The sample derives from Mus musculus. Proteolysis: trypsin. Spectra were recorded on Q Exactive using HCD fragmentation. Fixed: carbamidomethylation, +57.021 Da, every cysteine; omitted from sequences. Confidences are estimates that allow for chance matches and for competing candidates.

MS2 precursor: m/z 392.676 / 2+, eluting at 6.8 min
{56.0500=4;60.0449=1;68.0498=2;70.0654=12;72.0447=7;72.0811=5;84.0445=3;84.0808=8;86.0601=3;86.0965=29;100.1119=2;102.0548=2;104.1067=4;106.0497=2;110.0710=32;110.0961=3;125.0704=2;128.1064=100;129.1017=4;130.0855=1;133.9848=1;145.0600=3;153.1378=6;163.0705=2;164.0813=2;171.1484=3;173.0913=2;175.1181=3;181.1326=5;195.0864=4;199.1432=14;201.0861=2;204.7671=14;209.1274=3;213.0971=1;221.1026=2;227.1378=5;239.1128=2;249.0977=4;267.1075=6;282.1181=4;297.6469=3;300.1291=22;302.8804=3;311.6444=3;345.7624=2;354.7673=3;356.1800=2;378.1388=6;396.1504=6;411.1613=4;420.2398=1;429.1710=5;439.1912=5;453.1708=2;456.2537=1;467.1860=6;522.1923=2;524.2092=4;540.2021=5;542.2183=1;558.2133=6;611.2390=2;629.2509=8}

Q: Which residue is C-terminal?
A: Serine, S.

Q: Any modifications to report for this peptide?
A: Yes. Present: acetylation on the N-terminus.

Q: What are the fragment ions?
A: y1 at 106.0497, y2 at 163.0705, y3 at 300.1291, y4 at 429.1710, y5 at 558.2133, y6 at 629.2509, b2 at 227.1378, b3 at 356.1800, b5^2 at 311.6444, y2-H2O at 145.0600, y3-H2O at 282.1181, y4-H2O at 411.1613, y5-H2O at 540.2021, y6-H2O at 611.2390, b2-H2O at 209.1274, a1 at 128.1064, a2 at 199.1432, internal AE-CO at 173.0913, internal HG at 195.0864, internal AE at 201.0861, internal EH-CO at 239.1128, internal EH-H2O at 249.0977, internal EH at 267.1075, internal EEH-H2O at 378.1388, internal EEH at 396.1504, internal EEHG at 453.1708, internal AEEH at 467.1860, imm. S at 60.0449, imm. E-H2O at 84.0445, imm. L/I at 86.0965, imm. E at 102.0548, imm. H at 110.0710

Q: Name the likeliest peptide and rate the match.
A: (+42.01)-LAEEHGS, probability 85%

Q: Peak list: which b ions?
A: b2, b3 and b5.

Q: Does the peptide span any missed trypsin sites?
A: It has none.